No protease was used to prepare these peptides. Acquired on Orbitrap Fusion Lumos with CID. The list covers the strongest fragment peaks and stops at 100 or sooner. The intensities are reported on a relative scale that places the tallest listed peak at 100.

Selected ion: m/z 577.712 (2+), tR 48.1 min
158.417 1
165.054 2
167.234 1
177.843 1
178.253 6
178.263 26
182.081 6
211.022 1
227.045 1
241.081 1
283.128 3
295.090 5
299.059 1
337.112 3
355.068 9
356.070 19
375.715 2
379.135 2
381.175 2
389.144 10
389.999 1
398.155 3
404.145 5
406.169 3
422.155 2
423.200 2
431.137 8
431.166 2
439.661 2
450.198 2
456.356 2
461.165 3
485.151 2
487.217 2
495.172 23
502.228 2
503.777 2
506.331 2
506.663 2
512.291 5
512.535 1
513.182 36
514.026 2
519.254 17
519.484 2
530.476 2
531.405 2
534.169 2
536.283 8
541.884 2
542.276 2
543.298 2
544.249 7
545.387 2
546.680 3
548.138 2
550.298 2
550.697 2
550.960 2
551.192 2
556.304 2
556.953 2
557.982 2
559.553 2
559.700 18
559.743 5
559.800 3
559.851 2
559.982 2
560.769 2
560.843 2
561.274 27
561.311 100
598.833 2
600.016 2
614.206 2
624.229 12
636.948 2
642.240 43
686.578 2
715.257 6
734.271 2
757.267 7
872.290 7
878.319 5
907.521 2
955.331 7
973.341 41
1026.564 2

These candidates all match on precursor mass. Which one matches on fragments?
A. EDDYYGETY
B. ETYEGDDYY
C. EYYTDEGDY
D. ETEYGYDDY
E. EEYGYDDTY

Which one? E, EEYGYDDTY. Matched b and y ion counts: 4 for A, 2 for B, 2 for C, 2 for D and 9 for E.

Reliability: confident
Fragment assignments:
- 182.081: y1
- 241.081: b2-H2O
- 283.128: y2
- 398.155: y3
- 404.145: b3-H2O
- 422.155: b3
- 461.165: b4-H2O
- 495.172: y4-H2O
- 513.182: y4
- 624.229: b5-H2O
- 642.240: b5
- 715.257: y6-H2O
- 757.267: b6
- 872.290: b7
- 878.319: y7-H2O
- 955.331: b8-H2O
- 973.341: b8